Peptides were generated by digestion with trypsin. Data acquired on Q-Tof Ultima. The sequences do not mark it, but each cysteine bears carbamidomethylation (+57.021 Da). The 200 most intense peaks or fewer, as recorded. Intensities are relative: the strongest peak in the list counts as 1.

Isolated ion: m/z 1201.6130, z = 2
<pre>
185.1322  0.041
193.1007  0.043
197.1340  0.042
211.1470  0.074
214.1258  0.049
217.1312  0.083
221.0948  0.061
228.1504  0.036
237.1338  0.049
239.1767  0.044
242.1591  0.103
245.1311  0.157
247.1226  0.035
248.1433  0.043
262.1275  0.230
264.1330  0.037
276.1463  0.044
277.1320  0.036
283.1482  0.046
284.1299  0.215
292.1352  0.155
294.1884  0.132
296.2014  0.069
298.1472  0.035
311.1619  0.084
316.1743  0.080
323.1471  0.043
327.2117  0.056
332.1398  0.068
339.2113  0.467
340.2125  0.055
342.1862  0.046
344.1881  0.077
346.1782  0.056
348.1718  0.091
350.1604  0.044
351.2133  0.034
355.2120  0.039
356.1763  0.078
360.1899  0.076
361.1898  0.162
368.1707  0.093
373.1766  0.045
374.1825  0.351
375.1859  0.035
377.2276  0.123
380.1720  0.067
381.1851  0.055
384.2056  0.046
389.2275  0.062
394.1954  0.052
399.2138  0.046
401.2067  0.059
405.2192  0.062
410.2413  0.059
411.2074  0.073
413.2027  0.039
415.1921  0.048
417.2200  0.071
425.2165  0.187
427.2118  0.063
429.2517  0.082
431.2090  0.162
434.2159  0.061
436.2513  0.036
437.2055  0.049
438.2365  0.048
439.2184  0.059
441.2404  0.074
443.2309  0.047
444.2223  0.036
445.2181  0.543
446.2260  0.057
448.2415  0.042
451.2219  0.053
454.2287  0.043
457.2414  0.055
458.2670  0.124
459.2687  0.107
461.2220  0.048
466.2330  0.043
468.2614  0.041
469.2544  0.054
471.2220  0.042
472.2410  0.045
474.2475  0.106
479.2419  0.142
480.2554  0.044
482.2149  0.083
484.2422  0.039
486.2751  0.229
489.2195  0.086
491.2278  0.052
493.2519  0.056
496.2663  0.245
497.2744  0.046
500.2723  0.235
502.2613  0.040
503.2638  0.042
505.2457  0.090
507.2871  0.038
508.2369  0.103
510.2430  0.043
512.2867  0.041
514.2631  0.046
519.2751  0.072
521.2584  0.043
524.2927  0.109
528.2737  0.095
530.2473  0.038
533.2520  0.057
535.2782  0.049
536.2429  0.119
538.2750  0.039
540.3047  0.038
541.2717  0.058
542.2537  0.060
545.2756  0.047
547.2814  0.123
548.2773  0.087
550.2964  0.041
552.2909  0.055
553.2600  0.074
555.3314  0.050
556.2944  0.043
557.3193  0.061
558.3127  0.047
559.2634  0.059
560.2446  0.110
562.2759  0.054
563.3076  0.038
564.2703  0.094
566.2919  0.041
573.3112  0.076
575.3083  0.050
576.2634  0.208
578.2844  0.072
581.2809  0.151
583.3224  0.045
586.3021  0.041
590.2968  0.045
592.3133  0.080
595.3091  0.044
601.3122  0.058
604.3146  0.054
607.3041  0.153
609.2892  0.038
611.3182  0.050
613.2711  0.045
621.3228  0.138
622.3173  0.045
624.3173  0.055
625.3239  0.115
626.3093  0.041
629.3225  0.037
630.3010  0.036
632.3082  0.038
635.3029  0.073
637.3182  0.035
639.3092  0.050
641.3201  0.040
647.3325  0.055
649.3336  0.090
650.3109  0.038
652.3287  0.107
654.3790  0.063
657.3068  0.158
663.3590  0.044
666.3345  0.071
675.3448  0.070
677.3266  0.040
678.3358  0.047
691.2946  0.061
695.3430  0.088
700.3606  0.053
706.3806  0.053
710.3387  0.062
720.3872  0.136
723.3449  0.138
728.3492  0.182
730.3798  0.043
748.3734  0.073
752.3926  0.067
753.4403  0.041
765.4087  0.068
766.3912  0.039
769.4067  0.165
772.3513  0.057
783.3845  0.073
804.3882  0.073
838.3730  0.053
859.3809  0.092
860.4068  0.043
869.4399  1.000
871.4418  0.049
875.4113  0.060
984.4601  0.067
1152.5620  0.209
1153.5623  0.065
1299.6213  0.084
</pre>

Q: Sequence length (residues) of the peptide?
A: 21 amino acid residues.

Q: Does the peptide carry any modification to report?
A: None to report.

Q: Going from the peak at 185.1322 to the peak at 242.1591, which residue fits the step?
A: For a gap of 57.0269, the match is glycine (G), with residue mass 57.0215.

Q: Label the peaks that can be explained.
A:
y2	294.1884
y3	425.2165
y4	496.2663
y5	625.3239
y7	869.4399
y8	984.4601
y10	1152.5620
y11	1299.6213
y11^2	650.3109
b2	185.1322
b3	242.1591
b4	405.2192
b5	552.2909
b6	666.3345
b7	765.4087
y4-NH3	479.2419
y5-H2O	607.3041
y11-H2O^2	641.3201
b7-NH3	748.3734
a4	377.2276
a5	524.2927
internal PAD	284.1299
internal AGY	292.1352
internal FPA	316.1743
internal PLQ	339.2113
internal AMF	350.1604
internal FNV	361.1898
internal GYF	368.1707
internal PFE	374.1825
internal PADP	381.1851
internal LQF	389.2275
internal PFEA	445.2181
internal GYFN	482.2149
internal PLQF	486.2751
internal PFEAM	576.2634
internal PLQFPA	654.3790
internal PADPFE	657.3068
internal PLQ isotope	340.2125
internal PFE isotope	375.1859
internal PFEA isotope	446.2260
y4 isotope	497.2744
y10 isotope	1153.5623

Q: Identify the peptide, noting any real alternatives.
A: {"LAGYFNVPLQFPADPFEAMFK": 0.99}

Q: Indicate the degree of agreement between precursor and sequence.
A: The calculated value is m/z 1201.5981, and the resulting error is +12.4 ppm.

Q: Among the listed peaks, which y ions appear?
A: y2, y3, y4, y5, y7, y8, y10 and y11.

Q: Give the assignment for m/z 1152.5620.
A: m/z 1152.5620 corresponds to y10, i.e. the last 10 residues (PADPFEAMFK), charge 1+.

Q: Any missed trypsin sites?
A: No, none.